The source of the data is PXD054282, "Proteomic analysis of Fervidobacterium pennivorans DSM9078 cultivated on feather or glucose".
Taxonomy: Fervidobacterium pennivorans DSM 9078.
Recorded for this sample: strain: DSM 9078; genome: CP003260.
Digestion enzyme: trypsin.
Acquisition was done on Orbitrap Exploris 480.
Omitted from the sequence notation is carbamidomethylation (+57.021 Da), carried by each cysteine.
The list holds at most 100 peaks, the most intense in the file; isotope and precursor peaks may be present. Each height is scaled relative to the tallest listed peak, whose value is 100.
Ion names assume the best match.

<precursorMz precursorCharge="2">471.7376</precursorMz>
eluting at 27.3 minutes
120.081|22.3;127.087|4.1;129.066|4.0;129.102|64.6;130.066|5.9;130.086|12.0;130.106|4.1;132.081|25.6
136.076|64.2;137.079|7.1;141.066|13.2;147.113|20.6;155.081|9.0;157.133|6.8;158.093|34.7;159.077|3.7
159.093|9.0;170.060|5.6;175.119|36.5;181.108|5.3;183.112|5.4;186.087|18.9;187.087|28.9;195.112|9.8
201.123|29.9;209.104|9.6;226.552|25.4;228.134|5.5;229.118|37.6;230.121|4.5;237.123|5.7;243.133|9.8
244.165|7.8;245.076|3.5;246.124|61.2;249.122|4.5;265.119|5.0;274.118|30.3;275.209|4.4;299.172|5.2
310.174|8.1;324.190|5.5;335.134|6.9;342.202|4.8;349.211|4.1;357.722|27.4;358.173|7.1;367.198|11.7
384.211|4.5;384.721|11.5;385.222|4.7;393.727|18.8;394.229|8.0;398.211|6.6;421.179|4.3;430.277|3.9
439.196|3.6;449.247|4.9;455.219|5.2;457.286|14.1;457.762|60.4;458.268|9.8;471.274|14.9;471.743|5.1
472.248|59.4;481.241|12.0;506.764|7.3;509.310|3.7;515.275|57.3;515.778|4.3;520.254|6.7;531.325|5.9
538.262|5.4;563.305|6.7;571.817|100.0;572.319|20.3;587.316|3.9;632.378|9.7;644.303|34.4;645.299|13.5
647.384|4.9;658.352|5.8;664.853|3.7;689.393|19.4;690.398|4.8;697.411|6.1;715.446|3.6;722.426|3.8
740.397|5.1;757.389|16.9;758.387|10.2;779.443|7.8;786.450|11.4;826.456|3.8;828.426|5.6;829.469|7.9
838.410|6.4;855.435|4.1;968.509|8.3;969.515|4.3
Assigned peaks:
y1-H2O 129.102
y1-NH3 130.086
y1-H2O M+1 130.106
imm(Y) 136.076
imm(Y) M+1 137.079
y1 147.113
a2 158.093
b2 186.087
b3 299.172
y2 310.174
y3 367.198
y4 481.241
y5 644.303
y6 757.389
y6 M+1 758.387
y7 828.426
Match: NAIYNGYK [very high, 99%]
Matched intensity: 23%
Backbone bonds with an ion: 7 of 7
Source protein: N-acetyl-beta-hexosaminidase (Ferpe_0259, H9UA62)
Residues: 396-403
Species: Fervidobacterium pennivorans
Precursor neutral mass: 941.461 Da
Residues the ladder does not order: none